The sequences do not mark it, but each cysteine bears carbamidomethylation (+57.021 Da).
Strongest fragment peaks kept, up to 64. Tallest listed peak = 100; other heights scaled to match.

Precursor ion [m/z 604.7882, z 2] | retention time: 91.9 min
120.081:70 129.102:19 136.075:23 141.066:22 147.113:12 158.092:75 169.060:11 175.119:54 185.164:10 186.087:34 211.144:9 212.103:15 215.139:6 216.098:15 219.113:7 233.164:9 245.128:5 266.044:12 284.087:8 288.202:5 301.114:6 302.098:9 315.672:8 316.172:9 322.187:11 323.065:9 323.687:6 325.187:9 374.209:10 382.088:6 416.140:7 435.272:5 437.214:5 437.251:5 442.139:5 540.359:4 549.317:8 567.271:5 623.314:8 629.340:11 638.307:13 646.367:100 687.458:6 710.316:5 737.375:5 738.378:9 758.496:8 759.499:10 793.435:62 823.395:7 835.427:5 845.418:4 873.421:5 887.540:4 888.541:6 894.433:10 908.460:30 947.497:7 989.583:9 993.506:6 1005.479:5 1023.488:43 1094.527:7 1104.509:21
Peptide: NADDFPNLFR (99%)
Calculated monoisotopic mass: 1207.5622 Da
Precursor mass error: -0.3 ppm
Bond coverage: 9 of 9
Specificity: one end was not made by the enzyme
Residues whose order the peaks leave open: none
Peak labels:
646.367: y(5)+
158.092: a(2)+
120.081: imm. F
793.435: y(6)+
175.119: y(1)+
1023.488: y(8)+
186.087: b(2)+
908.460: y(7)+
212.103: PN internal
322.187: y(2)+
169.060: b(2)-NH3+
629.340: y(5)-NH3+
302.098: ADD internal
325.187: PNL internal
284.087: b(3)-NH3+
549.317: y(4)+
416.140: b(4)+
1094.527: y(9)+
323.687: y(5)++
301.114: b(3)+
245.128: FP internal
1005.479: y(8)-H2O+
435.272: y(3)+

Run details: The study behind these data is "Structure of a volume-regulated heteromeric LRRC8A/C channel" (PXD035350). Species in the dataset: Homo sapiens and Mus musculus. The digesting enzyme was trypsin. The data come from Orbitrap Exploris 480.